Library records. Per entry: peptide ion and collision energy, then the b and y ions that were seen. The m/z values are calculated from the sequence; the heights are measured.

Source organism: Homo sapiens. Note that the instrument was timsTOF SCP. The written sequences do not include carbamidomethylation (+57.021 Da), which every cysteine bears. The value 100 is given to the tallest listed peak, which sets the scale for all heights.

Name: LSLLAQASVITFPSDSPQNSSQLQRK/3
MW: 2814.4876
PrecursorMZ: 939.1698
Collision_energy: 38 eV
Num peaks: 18
303.214 79 y2
314.207 92 b3
427.292 87 b4
498.329 95 b5
593.320 11 y10 2+
626.387 9 b6
672.415 55 y5
697.424 77 b7
759.447 8 y6
859.926 55 y15 2+
883.525 84 b9
910.450 100 y16 2+
966.992 8 y17 2+
1060.043 59 y19 2+
1095.561 84 y20 2+
1097.656 68 b11
1195.109 81 y22 2+
1251.651 47 y23 2+

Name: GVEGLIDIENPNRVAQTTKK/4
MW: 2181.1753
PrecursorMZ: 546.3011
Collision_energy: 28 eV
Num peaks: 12
343.161 62 b4
376.255 56 y3
466.288 84 y8 2+
569.329 63 b6
571.836 99 y10 2+
628.857 86 y11 2+
684.356 69 b7
693.378 69 y12 2+
749.920 53 y13 2+
797.440 55 b8
807.434 90 y14 2+
863.976 100 y15 2+

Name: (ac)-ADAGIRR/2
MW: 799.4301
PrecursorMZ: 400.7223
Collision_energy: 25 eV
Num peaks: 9
229.082 63 b2
300.119 64 b3
331.220 58 y2
357.140 52 b4
444.304 58 y3
501.326 55 y4
572.363 67 y5
626.326 50 b6
687.390 100 y6

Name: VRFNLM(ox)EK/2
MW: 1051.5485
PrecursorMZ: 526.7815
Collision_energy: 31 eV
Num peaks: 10
276.155 38 y2
403.245 53 b3
423.191 100 y3
517.288 60 b4
630.372 76 b5
650.318 61 y5
777.408 46 b6
797.386 61 y6
906.450 72 b7
953.487 41 y7

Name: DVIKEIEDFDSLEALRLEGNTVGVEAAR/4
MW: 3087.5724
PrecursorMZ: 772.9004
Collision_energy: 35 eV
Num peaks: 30
317.193 39 y3
401.725 8 y8 2+
446.236 50 y4
456.282 27 b4
471.743 33 b8 2+
545.304 30 y5
585.324 21 b5
602.326 100 y6
602.790 57 b10 2+
646.306 41 b11 2+
698.408 81 b6
701.394 58 y7
742.913 20 y14 2+
767.370 45 b13 2+
778.431 42 y15 2+
802.442 18 y8
827.451 5 b7
842.952 31 y16 2+
899.495 45 y17 2+
916.485 4 y9
937.481 9 b16 2+
942.478 8 b8
943.010 30 y18 2+
973.506 31 y10
1000.524 29 y19 2+
1144.076 28 b20 2+
1194.600 44 b21 2+
1196.093 32 y22 2+
1204.573 22 b10
1291.605 39 b11

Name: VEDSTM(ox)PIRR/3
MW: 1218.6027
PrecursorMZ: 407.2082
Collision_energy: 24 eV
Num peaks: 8
271.182 84 y4 2+
331.220 20 y2
438.740 77 y7 2+
444.304 37 y3
496.253 62 y8 2+
541.357 41 y4
560.774 100 y9 2+
789.440 45 y6

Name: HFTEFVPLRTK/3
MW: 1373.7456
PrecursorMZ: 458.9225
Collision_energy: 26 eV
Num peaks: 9
258.116 95 b4 2+
285.135 56 b2
515.225 69 b4
517.346 100 y4
614.398 66 y5
662.293 94 b5
713.467 28 y6
761.362 55 b6
860.535 50 y7

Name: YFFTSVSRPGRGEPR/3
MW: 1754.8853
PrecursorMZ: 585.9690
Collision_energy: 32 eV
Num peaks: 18
272.172 72 y2
311.139 64 b2
384.709 77 y7 2+
458.207 39 b3
458.236 41 y4
462.760 52 y8 2+
506.276 57 y9 2+
555.810 43 y10 2+
599.326 48 y11 2+
649.836 93 b11 2+
649.850 65 y12 2+
671.358 71 y6
723.384 60 y13 2+
742.868 100 b13 2+
745.356 44 b6
768.411 33 y7
796.918 55 y14 2+
988.489 32 b8

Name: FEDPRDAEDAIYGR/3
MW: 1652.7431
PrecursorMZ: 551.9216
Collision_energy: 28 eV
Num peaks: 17
254.648 22 y4 2+
277.118 13 b2
392.145 21 b3
395.204 44 y3
508.288 12 y4
538.220 33 b9 2+
573.739 20 b10 2+
579.325 47 y5
631.810 100 y11 2+
645.299 2 b5
689.323 33 y12 2+
694.352 33 y6
753.845 33 y13 2+
831.363 5 b7
960.406 11 b8
1075.433 9 b9
1259.554 11 b11